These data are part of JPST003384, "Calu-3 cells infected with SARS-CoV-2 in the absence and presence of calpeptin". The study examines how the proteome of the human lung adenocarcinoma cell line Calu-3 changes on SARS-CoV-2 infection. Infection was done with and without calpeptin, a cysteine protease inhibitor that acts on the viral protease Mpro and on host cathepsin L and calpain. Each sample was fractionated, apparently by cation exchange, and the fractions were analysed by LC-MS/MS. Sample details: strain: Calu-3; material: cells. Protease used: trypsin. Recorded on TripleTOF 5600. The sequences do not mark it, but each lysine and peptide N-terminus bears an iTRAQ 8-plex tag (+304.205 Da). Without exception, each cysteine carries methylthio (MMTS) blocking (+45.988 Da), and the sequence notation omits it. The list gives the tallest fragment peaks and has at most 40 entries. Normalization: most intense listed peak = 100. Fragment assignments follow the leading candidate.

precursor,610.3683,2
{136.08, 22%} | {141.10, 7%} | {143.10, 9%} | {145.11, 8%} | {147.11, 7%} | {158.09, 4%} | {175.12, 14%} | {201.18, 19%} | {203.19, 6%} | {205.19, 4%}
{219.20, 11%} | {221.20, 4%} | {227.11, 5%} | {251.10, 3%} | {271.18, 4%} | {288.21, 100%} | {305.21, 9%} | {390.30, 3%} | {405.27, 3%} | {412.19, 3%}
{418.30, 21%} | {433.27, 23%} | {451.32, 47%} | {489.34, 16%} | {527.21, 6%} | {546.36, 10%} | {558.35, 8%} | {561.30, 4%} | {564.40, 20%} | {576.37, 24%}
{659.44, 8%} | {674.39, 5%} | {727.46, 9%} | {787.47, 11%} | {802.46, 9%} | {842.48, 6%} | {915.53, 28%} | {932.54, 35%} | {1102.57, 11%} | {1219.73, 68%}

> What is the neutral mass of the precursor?
1218.722 Da = 2 × (m/z − 1.00728).

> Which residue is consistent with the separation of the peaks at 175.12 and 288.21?
Gap: 113.09 | Match: leucine or isoleucine (L/I) | Residue mass: 113.08

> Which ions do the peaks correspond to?
158.09 -> y1-17; 175.12 -> y1; 271.18 -> y2-17; 288.21 -> y2; 305.21 -> cleaved tag; 405.27 -> a1; 433.27 -> b1; 546.36 -> b2; 561.30 -> y5; 659.44 -> b3; 674.39 -> y6; 787.47 -> y7; 915.53 -> b6-17; 932.54 -> b6

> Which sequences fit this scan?
QILSADLR
Estimated probability: 0.99

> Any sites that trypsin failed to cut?
No missed sites.